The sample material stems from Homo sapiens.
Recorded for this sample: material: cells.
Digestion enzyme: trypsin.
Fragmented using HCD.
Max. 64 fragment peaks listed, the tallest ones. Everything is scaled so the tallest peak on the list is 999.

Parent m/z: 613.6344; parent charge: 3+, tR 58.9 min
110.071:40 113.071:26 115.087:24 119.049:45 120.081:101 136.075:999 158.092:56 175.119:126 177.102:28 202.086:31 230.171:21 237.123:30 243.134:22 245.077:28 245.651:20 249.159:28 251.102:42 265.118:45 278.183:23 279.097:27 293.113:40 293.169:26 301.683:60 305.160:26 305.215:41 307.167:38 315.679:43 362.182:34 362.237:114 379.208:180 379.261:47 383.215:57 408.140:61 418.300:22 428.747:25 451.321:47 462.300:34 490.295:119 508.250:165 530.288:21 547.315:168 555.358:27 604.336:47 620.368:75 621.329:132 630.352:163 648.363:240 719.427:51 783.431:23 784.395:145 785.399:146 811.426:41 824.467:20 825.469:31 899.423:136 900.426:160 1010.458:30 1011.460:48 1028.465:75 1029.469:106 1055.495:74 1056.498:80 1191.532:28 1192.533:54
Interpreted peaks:
  175.119 y1
  379.208 y3
  508.250 y4
  621.329 y5
  784.395 y6
  899.423 y7
  1028.465 y8
  1191.532 y9
  362.237 b1
  490.295 b2
  547.315 b3
  648.363 b4
  811.426 b5
  1055.495 b7
  158.092 y1-NH3
  305.160 y2-NH3
  362.182 y3-NH3
  1010.458 y8-H2O
  530.288 b3-NH3
  630.352 b4-H2O
  462.300 a2
  620.368 a4
  783.431 a5
  237.123 internal-TY-CO
  243.134 internal-LE
  245.077 internal-ED
  251.102 internal-DY-CO
  265.118 internal-TY
  279.097 internal-DY
  293.113 internal-YE
  408.140 internal-YED
  120.081 Imm-F
  136.075 Imm-Y
  305.215 whole tag
  785.399 y6+i
  1056.498 b7+i
Candidate peptides:
- [TMTpro]-GQGTYEDYLEGFR 0.99
Mods: a TMTpro tag on the N-terminus
Elemental formula: C76[13C]7H120N18[15N]2O27
Precursor error: +0.3 ppm
Matched intensity: 76%
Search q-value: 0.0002
Source protein: Myosin light chain 6B (MYL6B, P14649)
Residues: 139-151